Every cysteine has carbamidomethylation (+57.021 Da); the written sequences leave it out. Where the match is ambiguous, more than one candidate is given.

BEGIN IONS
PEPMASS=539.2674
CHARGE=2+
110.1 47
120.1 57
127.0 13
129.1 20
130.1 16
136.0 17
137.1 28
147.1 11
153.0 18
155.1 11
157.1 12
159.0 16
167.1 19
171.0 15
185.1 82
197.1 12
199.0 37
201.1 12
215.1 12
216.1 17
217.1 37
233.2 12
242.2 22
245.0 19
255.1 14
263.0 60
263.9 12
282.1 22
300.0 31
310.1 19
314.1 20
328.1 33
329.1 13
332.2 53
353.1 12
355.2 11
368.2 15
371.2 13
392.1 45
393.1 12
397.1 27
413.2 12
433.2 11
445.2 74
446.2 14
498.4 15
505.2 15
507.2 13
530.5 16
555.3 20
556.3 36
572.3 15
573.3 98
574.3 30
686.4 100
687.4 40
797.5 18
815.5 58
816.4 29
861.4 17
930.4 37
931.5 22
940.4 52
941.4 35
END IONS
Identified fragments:
686.4,y5
573.3,y4
185.1,y1
445.2,y3
263.0,b2
815.5,y6
332.2,y2
392.1,b3
687.4,y5 13C
930.4,y7
574.3,y4 13C
816.4,y6 13C
931.5,y7 13C
314.1,y2-H2O
245.0,b2-H2O
167.1,y1-H2O
797.5,y6-H2O
530.5,parent-H2O++
505.2,b4
446.2,y3 13C
393.1,b3 13C
Assignment: M[Oxidation]DELQLFR[Label:13C(6)15N(4)], 0.99
Modifications: oxidation on M1 and a heavy SILAC label on R8
Molecular formula: C40[13C]6H74N8[15N]4O15S
Monoisotopic mass: 1076.5200 Da
Mass error: +0.2 ppm
Cleavages seen: 7 of 7
Taxon: Homo sapiens
Residues the ladder does not order: none

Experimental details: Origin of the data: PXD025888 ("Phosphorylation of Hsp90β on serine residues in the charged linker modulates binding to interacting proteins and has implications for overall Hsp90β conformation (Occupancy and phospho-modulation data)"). Organism: Homo sapiens. MS/MS acquired on Orbitrap Fusion. Fragments were measured at unit resolution, so match them within 0.5 m/z.